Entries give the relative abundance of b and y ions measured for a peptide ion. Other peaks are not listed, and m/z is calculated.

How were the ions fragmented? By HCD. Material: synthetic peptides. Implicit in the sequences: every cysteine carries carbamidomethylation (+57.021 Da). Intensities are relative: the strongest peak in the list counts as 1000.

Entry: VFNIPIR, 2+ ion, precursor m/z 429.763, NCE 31
175.119 : 150 (y1+), 247.144 : 210 (b2+), 288.203 : 20 (y2+), 361.187 : 150 (b3+), 385.256 : 640 (y3+)
498.340 : 200 (y4+), 612.383 : 1000 (y5+), 759.451 : 280 (y6+)

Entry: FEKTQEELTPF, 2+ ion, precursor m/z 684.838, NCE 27
166.086 : 110 (y1+), 263.139 : 1000 (y2+), 277.118 : 30 (b2+), 364.187 : 80 (y3+), 446.706 : 10 (b7++)
503.248 : 20 (b8++), 553.772 : 20 (b9++), 602.298 : 90 (b10++), 634.320 : 20 (b5+), 763.362 : 30 (b6+)
892.405 : 50 (b7+), 1005.489 : 70 (b8+), 1092.557 : 20 (y9+), 1106.536 : 310 (b9+)

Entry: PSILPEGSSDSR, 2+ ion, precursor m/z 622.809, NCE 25
185.092 : 80 (b2+), 262.151 : 100 (y2+), 298.176 : 300 (b3+), 411.260 : 350 (b4+), 417.683 : 40 (y8++)
474.225 : 30 (y9++), 508.313 : 10 (b5+), 608.263 : 40 (y6+), 637.356 : 10 (b6+), 737.306 : 20 (y7+)
834.359 : 1000 (y8+), 947.443 : 150 (y9+), 983.468 : 60 (b10+), 1060.527 : 50 (y10+), 1147.559 : 40 (y11+)

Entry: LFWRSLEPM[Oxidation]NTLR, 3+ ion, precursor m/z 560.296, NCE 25
175.119 : 20 (y1+), 261.160 : 150 (b2+), 288.203 : 20 (y2+), 374.195 : 980 (y6++), 389.251 : 20 (y3+)
402.232 : 30 (b6++), 466.753 : 90 (b7++), 503.294 : 110 (y4+), 515.279 : 20 (b8++), 588.797 : 10 (b9++)
603.340 : 20 (b4+), 616.824 : 70 (y10++), 650.329 : 40 (y5+), 690.372 : 20 (b5+), 709.864 : 1000 (y11++)
747.382 : 380 (y6+), 783.398 : 310 (y12++), 803.456 : 70 (b6+), 876.424 : 30 (y7+), 932.499 : 400 (b7+)

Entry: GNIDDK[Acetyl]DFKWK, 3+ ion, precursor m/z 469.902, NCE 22
147.113 : 20 (y1+), 172.072 : 210 (b2+), 285.156 : 30 (b3+), 304.681 : 40 (y4++), 333.192 : 40 (y2+)
362.195 : 10 (y5++), 447.248 : 90 (y6++), 504.761 : 470 (y7++), 562.275 : 1000 (y8++), 608.355 : 20 (y4+)
618.817 : 660 (y9++), 723.382 : 20 (y5+)

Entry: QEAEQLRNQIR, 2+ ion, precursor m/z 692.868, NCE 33
175.119 : 610 (y1+), 258.108 : 180 (b2+), 288.203 : 60 (y2+), 329.146 : 100 (b3+), 464.278 : 410 (y7++)
530.305 : 90 (y4+), 564.318 : 1000 (y9++), 1097.533 : 60 (b9+), 1210.617 : 60 (b10+)

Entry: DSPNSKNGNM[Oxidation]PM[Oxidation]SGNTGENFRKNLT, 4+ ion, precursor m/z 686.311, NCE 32
120.066 : 140 (y1+), 203.066 : 280 (b2+), 233.150 : 40 (y2+), 389.732 : 20 (y6++), 446.754 : 100 (y7++)
457.702 : 30 (b9++), 475.287 : 40 (y4+), 531.219 : 70 (b10++), 539.786 : 50 (y9++), 561.270 : 770 (y15+++)
590.309 : 100 (y10++), 610.282 : 90 (y16+++), 631.389 : 30 (y5+), 647.331 : 70 (y11++), 648.296 : 50 (y17+++)
675.842 : 190 (y12++), 719.358 : 580 (y13++), 743.332 : 40 (b7+), 748.016 : 40 (y20+++), 777.027 : 90 (y21+++)
792.875 : 180 (y14++), 815.041 : 140 (y22+++), 841.402 : 1000 (y15++), 847.392 : 120 (y23+++), 892.500 : 100 (y7+)
914.396 : 80 (b9+), 914.919 : 30 (y16++), 1000.452 : 30 (y18++), 1021.543 : 30 (y8+), 1057.473 : 30 (y19++)
1078.564 : 90 (y9+), 1179.612 : 40 (y10+)

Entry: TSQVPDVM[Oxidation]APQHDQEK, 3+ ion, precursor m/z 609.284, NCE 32
147.113 : 30 (y1+), 189.087 : 70 (b2+), 276.155 : 20 (y2+), 317.146 : 170 (b3+), 404.214 : 40 (y3+)
416.214 : 70 (b4+), 441.209 : 30 (y7++), 476.728 : 20 (y8++), 519.241 : 70 (y4+), 550.245 : 50 (y9++)
599.780 : 160 (y10++), 656.300 : 80 (y5+), 657.293 : 80 (y11++), 705.820 : 1000 (y12++), 755.354 : 140 (y13++)
881.411 : 330 (y7+), 952.448 : 170 (y8+), 1099.484 : 80 (y9+), 1198.552 : 30 (y10+), 1313.579 : 30 (y11+)
1410.632 : 30 (y12+)

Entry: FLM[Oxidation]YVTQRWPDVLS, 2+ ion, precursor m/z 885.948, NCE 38
219.134 : 192 (y2+), 261.160 : 798 (b2+), 408.195 : 1000 (b3+), 530.282 : 170 (y5+), 571.258 : 138 (b4+)
670.327 : 85 (b5+), 716.361 : 74 (y6+), 872.462 : 298 (y7+), 1000.521 : 202 (y8+), 1055.534 : 234 (b8+)
1101.569 : 979 (y9+), 1200.637 : 585 (y10+), 1363.700 : 542 (y11+), 1453.693 : 106 (b11+)

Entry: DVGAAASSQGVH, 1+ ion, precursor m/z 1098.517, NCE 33
156.077 : 1000 (y1+), 215.103 : 60 (b2+), 255.145 : 200 (y2+), 272.124 : 170 (b3+), 312.167 : 630 (y3+)
343.161 : 250 (b4+), 414.198 : 450 (b5+), 440.225 : 280 (y4+), 485.235 : 560 (b6+), 527.257 : 620 (y5+)
572.267 : 260 (b7+), 614.289 : 580 (y6+), 659.299 : 60 (b8+), 685.326 : 390 (y7+), 756.363 : 210 (y8+)
787.358 : 80 (b9+), 827.401 : 90 (y9+), 844.380 : 430 (b10+), 884.422 : 290 (y10+), 943.448 : 140 (b11+)
983.490 : 180 (y11+)